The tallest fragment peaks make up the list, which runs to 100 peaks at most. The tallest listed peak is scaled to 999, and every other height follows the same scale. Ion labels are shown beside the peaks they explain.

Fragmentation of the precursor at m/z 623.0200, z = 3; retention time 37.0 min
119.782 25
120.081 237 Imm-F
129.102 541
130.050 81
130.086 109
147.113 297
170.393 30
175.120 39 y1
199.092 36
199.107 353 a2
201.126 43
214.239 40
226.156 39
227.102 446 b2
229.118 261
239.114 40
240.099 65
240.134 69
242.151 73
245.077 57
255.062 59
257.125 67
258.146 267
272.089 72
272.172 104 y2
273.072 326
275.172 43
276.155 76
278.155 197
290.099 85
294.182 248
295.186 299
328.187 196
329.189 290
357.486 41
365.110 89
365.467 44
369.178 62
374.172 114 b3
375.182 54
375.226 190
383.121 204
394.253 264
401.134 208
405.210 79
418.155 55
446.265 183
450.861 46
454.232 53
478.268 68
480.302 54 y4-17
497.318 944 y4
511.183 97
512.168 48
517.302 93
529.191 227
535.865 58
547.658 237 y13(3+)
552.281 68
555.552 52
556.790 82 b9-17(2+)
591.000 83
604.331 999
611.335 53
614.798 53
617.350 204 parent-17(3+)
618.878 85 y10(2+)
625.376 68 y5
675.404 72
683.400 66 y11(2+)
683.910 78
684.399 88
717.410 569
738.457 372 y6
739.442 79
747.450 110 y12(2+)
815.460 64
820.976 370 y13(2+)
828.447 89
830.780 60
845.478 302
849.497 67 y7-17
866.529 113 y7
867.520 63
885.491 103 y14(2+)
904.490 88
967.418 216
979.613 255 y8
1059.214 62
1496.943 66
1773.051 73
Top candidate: PEFKEEKLQLQPKPR - 99%
Modifications: none; Formula: C85H139N23O24; Calculated mass: 1866.0363 Da; Mass error: +1.0 ppm; Share of listed intensity explained: 32%; Cleavages seen: 12 of 14; Measured neutral mass: 1866.038 Da; Residues whose order the peaks leave open: E6-K7, P12-K13

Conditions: The sample was obtained from Homo sapiens. The technique used to fragment the peptides was HCD.